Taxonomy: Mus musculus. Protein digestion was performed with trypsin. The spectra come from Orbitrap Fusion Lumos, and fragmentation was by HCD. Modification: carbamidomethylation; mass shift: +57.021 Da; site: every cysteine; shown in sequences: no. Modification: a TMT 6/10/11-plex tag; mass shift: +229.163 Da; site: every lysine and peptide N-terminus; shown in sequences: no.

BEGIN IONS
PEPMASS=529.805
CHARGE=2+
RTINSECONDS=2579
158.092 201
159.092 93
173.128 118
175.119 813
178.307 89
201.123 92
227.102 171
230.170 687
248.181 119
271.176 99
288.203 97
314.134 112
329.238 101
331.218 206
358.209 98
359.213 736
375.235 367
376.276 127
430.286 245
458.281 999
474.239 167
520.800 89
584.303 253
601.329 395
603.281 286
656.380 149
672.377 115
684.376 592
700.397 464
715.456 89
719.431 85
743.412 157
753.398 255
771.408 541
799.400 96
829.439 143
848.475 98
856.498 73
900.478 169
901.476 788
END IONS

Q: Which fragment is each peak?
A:
175.119	y1 +R
288.203	y2 +L
375.235	y3 +S
601.329	y5 +PE
700.397	y6 +V
359.213	b1 +E
458.281	b2 +V
684.376	b4 +PE
771.408	b5 +S
158.092	y1-NH3
271.176	y2-NH3
358.209	y3-NH3
584.303	y5-NH3
753.398	b5-H2O
331.218	a1
430.286	a2
656.380	a4
743.412	a5
520.800	p-H2O²⁺
173.128	int. SL-CO
201.123	int. SL
227.102	int. PE
314.134	int. PES
230.170	whole tag

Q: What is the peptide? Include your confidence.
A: EVPESLR, 98%

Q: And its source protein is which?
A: Epiplakin (Eppk1, Q8R0W0), residues 2470 to 2476.

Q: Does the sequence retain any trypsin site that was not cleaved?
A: Missed sites: 0.

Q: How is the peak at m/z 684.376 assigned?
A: The signal at m/z 684.376 corresponds to b4, namely the first 4 residues (EVPE), charge 1+.